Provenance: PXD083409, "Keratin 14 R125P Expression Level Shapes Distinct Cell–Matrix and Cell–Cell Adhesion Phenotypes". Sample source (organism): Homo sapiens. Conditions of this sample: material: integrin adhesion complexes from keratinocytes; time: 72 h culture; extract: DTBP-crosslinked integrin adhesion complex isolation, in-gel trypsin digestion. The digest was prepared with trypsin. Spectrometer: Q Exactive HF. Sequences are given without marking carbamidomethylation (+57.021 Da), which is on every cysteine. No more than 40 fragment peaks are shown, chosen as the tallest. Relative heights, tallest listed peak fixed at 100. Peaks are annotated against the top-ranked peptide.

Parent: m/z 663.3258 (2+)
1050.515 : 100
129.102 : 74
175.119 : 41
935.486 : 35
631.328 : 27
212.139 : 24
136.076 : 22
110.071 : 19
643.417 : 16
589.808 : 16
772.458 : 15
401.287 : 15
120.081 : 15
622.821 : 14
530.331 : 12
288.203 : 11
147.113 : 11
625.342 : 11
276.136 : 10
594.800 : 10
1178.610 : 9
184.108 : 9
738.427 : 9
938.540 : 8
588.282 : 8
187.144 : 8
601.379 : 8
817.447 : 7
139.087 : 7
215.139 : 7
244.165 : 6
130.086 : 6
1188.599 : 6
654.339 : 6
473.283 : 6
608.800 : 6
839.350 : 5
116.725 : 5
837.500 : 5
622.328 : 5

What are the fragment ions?
175.119 -> y1, 288.203 -> y2, 401.287 -> y3, 530.331 -> y4, 643.417 -> y5, 772.458 -> y6, 935.486 -> y7, 1050.515 -> y8, 1178.610 -> y9, 589.808 -> y9++, 276.136 -> b2, 212.139 -> b2-CH4SO, 631.328 -> precursor-CH4SO++

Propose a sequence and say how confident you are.
* M(ox)KDM(diox)ELELLR: fairly confident

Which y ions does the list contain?
y1, y2, y3, y4, y5, y6, y7, y8 and y9.

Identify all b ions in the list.
b2.

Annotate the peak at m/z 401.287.
Ion y3 is the peak at m/z 401.287: the last 3 residues (LLR), charge 1+.

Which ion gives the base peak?
What appears at m/z 1050.515 is y8, namely the last 8 residues (DMELELLR), charge 1+.